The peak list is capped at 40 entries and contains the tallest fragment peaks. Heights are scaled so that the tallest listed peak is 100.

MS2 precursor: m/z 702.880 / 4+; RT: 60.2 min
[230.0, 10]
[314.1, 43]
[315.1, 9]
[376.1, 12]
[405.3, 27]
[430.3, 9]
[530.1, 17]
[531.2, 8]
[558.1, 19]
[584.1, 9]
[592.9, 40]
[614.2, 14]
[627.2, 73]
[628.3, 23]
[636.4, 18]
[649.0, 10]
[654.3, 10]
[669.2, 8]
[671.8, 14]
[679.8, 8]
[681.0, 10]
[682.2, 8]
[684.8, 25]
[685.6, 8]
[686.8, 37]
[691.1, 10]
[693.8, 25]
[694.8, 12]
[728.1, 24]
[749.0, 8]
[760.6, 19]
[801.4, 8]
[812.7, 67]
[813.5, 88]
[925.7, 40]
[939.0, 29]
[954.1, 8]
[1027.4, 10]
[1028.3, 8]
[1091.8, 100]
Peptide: [TMT6plex]-TPPQRPPPQGGPGQPQGM[Oxidation]QPPGK[TMT6plex] - 0.99
Molecular formula: C117[13C]8H200N34[15N]2O35S; Theoretical neutral mass: 2807.4907 Da; Cleavages seen: 11 of 22; Observed mass: 2807.491 Da
Annotated peaks:
mz,ion
376.1,y(1)
530.1,y(3)
627.2,y(4)
314.1,y(4)^2+
592.9,y(9)^2+
685.6,y(11)^2+
405.3,b(5)^2+
671.8,b(11)^2+
749.0,b(13)^2+
812.7,b(14)^2+
925.7,b(16)^2+
954.1,b(17)^2+
1027.4,b(18)^2+
1091.8,b(19)^2+
628.3,y(4) 13C

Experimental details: Species in the dataset: Homo sapiens and Mus musculus. Sample conditions: material: hippocampus; tmt channels: Ubqln2 knockout and wild type littermates mixed; method: TMT10-plex SPS-MS3, Orbitrap Fusion; fraction: 6. The protein sample was treated with trypsin for digestion. Acquired with CID fragmentation. Fragment m/z values are accurate only to about 0.5.